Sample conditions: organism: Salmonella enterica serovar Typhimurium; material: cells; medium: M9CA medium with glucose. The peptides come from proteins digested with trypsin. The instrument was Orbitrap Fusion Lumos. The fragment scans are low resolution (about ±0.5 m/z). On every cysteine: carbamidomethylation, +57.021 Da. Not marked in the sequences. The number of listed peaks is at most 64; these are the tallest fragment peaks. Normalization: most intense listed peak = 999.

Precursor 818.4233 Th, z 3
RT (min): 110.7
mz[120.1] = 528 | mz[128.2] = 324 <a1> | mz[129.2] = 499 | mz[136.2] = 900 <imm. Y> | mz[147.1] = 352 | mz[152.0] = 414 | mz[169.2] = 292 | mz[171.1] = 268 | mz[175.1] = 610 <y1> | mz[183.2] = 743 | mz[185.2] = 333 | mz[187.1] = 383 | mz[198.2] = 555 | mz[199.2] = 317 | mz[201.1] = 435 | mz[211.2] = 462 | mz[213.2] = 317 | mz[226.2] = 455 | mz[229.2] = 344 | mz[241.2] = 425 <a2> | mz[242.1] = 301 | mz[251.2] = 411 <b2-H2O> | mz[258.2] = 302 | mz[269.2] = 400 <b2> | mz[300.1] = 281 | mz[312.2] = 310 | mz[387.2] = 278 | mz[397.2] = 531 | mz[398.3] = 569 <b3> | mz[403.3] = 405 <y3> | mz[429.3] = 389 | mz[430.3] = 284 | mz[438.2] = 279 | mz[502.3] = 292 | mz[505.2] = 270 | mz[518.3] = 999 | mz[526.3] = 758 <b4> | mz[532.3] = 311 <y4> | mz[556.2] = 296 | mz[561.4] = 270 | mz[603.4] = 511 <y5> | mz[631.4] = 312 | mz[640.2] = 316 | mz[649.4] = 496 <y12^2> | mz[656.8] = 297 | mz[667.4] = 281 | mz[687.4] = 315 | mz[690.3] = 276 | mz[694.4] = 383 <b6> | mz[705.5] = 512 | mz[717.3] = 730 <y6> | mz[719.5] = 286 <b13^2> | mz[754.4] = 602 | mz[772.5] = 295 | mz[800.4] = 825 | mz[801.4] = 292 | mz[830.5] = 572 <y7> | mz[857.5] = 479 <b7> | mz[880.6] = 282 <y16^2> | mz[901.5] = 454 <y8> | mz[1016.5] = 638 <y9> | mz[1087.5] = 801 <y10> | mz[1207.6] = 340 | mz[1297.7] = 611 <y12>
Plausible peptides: {"(+42.01)-LLEQPAYADLPIADALNAELDR": "85%"}
Theoretical neutral mass: 2452.2486 Da
Mass error: -0.2 ppm
Matched intensity: 41%
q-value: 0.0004
Precursor neutral mass: 2452.248 Da